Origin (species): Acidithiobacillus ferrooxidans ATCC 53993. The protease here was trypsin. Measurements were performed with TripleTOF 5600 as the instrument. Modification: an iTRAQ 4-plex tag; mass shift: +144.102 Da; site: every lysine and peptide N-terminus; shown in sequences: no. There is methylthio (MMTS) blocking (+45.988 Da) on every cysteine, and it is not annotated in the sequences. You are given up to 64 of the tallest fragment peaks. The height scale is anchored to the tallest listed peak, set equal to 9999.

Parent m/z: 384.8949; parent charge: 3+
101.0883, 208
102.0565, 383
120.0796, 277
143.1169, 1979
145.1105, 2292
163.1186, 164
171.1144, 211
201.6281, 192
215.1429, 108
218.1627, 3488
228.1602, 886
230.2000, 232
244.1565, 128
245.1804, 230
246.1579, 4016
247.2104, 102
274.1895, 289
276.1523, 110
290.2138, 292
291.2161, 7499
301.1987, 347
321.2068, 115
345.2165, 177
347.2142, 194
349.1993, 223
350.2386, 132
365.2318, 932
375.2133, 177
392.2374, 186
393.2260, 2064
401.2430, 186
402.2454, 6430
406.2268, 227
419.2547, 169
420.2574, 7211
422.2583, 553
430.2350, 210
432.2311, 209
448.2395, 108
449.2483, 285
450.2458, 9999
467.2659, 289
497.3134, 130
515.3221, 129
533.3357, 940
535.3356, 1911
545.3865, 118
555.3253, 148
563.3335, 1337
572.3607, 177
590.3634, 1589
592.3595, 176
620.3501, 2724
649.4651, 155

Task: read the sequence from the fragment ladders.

The precursor has m/z 384.8949 and charge 3+, which gives a neutral mass of 1151.663 Da.

y-ion series, C-terminus onward, starting at 19.018 (water plus a proton):
y1 291.2161: +272.1983 = K(+144.10)
y2 420.2574: +129.0413 = E
y3 533.3357: +113.0783 = L/I
y4 590.3634: +57.0277 = G
Gap from the last y ion to MH+: 562.31 = a stretch of undetermined residues

The b ions, taken from the N-terminus, build up from a proton (1.007):
b1 246.1579: +245.1506 = T with the terminal +144.10
b2 393.2260: +147.0681 = F
b3 450.2458: +57.0198 = G
b4 563.3335: +113.0877 = L/I
b5 620.3501: +57.0166 = G
From the last b ion up to MH+ less water: 514.31 = a stretch of undetermined residues

The peptide comes out as TFGIGLEK, calculated mass 1151.679 Da. Caveat: nothing in these steps tells L from I.

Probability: 0.99
Marked peaks: immonium E = 102.0565 | immonium F = 120.0796 | int(GI-CO) = 143.1169 | intact tag = 145.1105 | int(GI) = 171.1144 | y2-H2O^2 = 201.6281 | a1 = 218.1627 | b1 = 246.1579 | y1-NH3 = 274.1895 | y1 = 291.2161 | a2 = 365.2318 | b2-H2O = 375.2133 | b2 = 393.2260 | y2-H2O = 402.2454 | y2 = 420.2574 | a3 = 422.2583 | b3-H2O = 432.2311 | b3 = 450.2458 | y3-H2O = 515.3221 | y3 = 533.3357 | a4 = 535.3356 | b4 = 563.3335 | y4-H2O = 572.3607 | y4 = 590.3634 | a5 = 592.3595 | b5 = 620.3501